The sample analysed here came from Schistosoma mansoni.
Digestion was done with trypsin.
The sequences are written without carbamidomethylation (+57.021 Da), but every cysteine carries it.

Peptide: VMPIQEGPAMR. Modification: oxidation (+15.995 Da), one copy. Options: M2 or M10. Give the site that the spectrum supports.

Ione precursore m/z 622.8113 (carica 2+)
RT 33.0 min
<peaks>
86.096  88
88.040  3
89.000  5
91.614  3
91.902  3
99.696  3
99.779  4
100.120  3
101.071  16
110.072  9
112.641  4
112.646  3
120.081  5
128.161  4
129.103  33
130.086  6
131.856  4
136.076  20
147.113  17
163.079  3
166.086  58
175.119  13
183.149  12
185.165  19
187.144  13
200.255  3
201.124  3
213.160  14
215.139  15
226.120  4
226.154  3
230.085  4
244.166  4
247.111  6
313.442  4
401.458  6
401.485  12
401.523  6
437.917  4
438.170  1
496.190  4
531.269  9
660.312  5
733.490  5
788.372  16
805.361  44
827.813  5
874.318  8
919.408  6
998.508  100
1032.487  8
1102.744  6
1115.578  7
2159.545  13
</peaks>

When tested against y5 at 531.269, y7 at 788.372 and y9 at 998.508, the placement at M2 holds and the placement at M10 does not. So it is M2: VM(+15.99)PIQEGPAMR.

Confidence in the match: confident, 99%
Interpreted peaks: 175.119 -> y1, 531.269 -> y5, 660.312 -> y6, 788.372 -> y7, 998.508 -> y9, 247.111 -> b2, 226.120 -> int. GPA, 86.096 -> L/I immonium, 101.071 -> Q immonium